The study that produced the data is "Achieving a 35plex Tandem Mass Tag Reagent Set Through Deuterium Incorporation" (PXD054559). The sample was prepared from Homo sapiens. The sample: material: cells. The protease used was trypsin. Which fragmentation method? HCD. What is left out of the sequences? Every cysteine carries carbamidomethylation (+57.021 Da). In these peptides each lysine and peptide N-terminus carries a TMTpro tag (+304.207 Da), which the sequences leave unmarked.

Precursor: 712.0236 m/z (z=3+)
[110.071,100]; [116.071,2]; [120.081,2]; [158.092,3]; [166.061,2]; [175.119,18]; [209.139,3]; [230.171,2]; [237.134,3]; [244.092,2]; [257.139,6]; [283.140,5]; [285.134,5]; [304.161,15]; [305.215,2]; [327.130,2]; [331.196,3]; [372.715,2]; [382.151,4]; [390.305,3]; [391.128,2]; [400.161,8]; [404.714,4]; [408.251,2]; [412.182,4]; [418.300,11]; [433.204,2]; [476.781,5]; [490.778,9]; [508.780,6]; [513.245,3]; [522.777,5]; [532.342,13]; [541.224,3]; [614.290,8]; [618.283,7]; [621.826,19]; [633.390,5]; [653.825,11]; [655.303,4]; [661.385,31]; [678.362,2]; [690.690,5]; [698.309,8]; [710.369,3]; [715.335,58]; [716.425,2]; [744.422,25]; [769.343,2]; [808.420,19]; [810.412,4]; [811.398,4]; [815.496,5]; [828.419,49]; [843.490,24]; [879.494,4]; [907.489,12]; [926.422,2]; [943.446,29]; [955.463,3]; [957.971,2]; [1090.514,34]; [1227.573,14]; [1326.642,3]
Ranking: {"INEM(ox)VHFDLPGQEER": 0.99}
Formula: C86[13C]7H145N23[15N]2O30S; Calculated mass: 2133.0485 Da; Error: +0.2 ppm; Intensity explained: 88%; Backbone bonds with an ion: 13 of 14; Protein match: ATPase family AAA domain-containing protein 3A (ATAD3A, Q9NVI7); Residues whose order the peaks leave open: G11-Q12
Labelled peaks: 110.071 (imm H) | 120.081 (imm F) | 158.092 (y1-17) | 175.119 (y1) | 209.139 (int. VH-28) | 237.134 (int. VH) | 244.092 (int. NE) | 257.139 (int. HF-28) | 283.140 (int. PGQ) | 285.134 (int. HF) | 304.161 (y2) | 305.215 (whole tag) | 390.305 (a1) | 391.128 (int. NEM(ox)) | 400.161 (int. HFD) | 412.182 (int. PGQE) | 418.300 (b1) | 433.204 (y3) | 513.245 (int. HFDL) | 522.777 (b6^2) | 532.342 (b2) | 541.224 (int. PGQEE) | 614.290 (y10^2) | 618.283 (y5) | 633.390 (a3) | 653.825 (b8^2) | 661.385 (b3) | 690.690 (prec-64^3) | 698.309 (y6-17) | 710.369 (b9^2) | 715.335 (y6) | 744.422 (b4-64) | 808.420 (b4) | 810.412 (y7-18) | 811.398 (y7-17) | 828.419 (y7) | 843.490 (b5-64) | 879.494 (a5) | 907.489 (b5) | 926.422 (y8-17) | 943.446 (y8) | 1090.514 (y9) | 1227.573 (y10) | 1326.642 (y11)